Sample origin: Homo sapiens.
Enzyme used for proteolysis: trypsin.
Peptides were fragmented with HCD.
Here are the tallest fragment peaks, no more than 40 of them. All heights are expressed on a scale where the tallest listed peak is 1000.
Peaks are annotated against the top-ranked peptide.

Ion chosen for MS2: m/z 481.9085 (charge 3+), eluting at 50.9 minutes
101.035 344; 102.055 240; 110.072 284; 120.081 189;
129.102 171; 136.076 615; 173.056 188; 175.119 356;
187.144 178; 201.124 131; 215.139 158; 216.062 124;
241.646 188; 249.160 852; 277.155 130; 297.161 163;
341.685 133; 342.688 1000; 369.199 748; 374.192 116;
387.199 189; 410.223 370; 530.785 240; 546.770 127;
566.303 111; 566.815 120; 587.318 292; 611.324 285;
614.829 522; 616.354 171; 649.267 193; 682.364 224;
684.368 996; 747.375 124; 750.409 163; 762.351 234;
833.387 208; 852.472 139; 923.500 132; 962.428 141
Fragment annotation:
175.119 y1 +R
369.199 y3 +GH
241.646 y4++ +L
611.324 y5 +E
682.364 y6 +A
341.685 y6++
852.472 y8 +GL
923.500 y9 +A
530.785 y10++ +H
566.303 y11++ +A
614.829 y12++ +P
410.223 y12+++
101.035 b1 +(+43.01)-G
216.062 b2 +D
649.267 b7
762.351 b8 +L
833.387 b9 +A
962.428 b10 +E
297.161 y5-H2O++
102.055 immonium E
110.072 immonium H
Peptide matches:
#1 (+43.01)-GDPAHAGLAELGHR, 0.99
Theoretical neutral mass: 1442.7015 Da
Error: +1.5 ppm
Intensity explained: 48%
Bond coverage: 12 of 13
Stretches of unproven order: G12-H13